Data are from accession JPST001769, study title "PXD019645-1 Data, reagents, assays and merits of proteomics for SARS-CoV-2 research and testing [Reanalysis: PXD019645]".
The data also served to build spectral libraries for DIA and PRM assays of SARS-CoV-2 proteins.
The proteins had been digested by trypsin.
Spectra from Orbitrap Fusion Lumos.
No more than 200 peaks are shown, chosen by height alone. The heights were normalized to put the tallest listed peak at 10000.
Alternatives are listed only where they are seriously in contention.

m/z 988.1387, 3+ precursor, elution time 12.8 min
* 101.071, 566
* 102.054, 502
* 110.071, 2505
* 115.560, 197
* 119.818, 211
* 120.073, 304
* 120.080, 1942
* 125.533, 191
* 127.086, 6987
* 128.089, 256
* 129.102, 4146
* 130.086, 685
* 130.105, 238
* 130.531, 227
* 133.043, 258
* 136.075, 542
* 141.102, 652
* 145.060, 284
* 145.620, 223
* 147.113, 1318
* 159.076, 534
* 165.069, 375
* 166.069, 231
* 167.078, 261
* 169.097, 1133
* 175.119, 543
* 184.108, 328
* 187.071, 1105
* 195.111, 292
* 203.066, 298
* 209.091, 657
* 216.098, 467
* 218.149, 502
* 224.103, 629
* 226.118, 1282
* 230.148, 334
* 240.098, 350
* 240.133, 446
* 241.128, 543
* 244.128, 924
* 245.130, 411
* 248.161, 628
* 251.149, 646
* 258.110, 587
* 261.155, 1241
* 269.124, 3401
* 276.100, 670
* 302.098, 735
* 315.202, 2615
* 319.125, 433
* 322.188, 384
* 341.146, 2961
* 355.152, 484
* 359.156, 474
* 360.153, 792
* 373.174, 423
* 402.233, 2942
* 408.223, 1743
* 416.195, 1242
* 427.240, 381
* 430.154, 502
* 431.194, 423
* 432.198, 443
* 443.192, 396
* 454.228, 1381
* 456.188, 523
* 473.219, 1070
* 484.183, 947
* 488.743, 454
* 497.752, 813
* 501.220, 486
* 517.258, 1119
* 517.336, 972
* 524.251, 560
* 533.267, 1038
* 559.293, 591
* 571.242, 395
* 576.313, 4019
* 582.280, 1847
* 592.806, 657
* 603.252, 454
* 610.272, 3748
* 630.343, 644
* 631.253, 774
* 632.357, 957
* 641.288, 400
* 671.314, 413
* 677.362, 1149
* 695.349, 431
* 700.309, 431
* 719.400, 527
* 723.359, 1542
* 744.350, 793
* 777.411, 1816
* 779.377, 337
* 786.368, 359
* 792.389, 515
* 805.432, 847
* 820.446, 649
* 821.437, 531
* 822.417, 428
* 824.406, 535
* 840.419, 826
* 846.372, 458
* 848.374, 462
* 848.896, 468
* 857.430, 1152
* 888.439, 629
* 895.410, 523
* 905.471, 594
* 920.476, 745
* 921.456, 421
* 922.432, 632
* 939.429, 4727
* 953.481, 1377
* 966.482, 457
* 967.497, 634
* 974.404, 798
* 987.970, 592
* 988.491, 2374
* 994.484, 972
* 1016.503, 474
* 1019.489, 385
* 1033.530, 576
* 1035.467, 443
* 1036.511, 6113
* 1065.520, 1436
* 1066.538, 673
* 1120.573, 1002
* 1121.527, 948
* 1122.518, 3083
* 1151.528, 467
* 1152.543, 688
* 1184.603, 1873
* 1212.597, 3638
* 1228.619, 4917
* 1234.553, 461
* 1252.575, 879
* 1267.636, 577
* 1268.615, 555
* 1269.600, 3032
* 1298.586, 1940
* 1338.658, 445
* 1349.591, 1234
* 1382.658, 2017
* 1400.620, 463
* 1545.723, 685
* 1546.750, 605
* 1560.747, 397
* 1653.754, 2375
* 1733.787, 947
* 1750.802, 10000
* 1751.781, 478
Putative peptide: DKENTGVLHAFPPC[+57.0215]EFSQQFLDSPAK (prob. 99%)
Mods: carbamidomethylation on C14; Chemical formula: C132H196N34O42S; Mass error: -0.8 ppm; Backbone bonds with an ion: 19 of 25; Residues whose order the peaks leave open: D1-K2, N4-V7, P13-E15
Assignments:
147.113	y1+
218.149	y2+
315.202	y3+
402.233	y4+
517.258	y5+
630.343	y6+
777.411	y7+
905.471	y8+
1033.530	y9+
1120.573	y10+
1267.636	y11+
1653.754	y14+
1750.802	y15+
244.128	b2+
373.174	b3+
744.350	b7+
857.430	b8+
994.484	b9+
497.752	b9++
1065.520	b10+
533.267	b10++
1212.597	b11+
129.102	y1-H2O+
130.086	y1-NH3+
888.439	y8-NH3+
1016.503	y9-NH3+
1733.787	y15-NH3+
226.118	b2-H2O+
571.242	b5-NH3+
488.743	b9-H2O++
695.349	b13-NH3++
1184.603	a11+
322.188	internal LHA
484.183	internal PPC[+57.0215]E
631.253	internal PPC[+57.0215]EF
101.071	Imm-Q
102.054	Imm-E
110.071	Imm-H
120.080	Imm-F
133.043	Imm-C(cam)
130.105	y1-H2O+ 13C